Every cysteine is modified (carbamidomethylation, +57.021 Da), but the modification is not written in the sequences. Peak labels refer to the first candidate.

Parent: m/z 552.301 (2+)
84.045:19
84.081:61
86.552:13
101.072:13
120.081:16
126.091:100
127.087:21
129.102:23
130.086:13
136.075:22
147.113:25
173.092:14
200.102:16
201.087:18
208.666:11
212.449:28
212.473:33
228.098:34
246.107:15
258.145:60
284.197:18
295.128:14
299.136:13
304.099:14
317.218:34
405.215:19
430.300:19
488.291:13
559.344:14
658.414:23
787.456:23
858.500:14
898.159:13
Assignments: 147.113: y1 +K, 317.218: y2 +K[Acetyl], 430.300: y3 +L, 559.344: y4 +E, 658.414: y5 +V, 787.456: y6 +E, 858.500: y7 +A, 246.107: b3 +SGT, 129.102: y1-H2O, 130.086: y1-NH3, 228.098: b3-H2O, 299.136: b4-H2O, 84.045: immonium E-H2O, 84.081: immonium K-NH3, 126.091: immonium K(ac)-NH3
Leading candidate: SGTAEVELK[Acetyl]K
Probability correct: 99%
Formula: C47H82N12O18
Calculated monoisotopic mass: 1102.5870 Da
Backbone bonds with an ion: 7 of 9
Protein: Pyruvate kinase PKM (PKM, P14618)
Taxon: Homo sapiens

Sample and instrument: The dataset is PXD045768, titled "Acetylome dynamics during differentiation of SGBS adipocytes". The material is from Homo sapiens. Conditions of this sample: strain: SGBS; material: differentiating adipocytes (cells); treatment: adipogenic differentiation; extract: acetyl-lysine immunoaffinity enriched peptides. The peptides result from digestion with trypsin. The instrument was Q Exactive HF.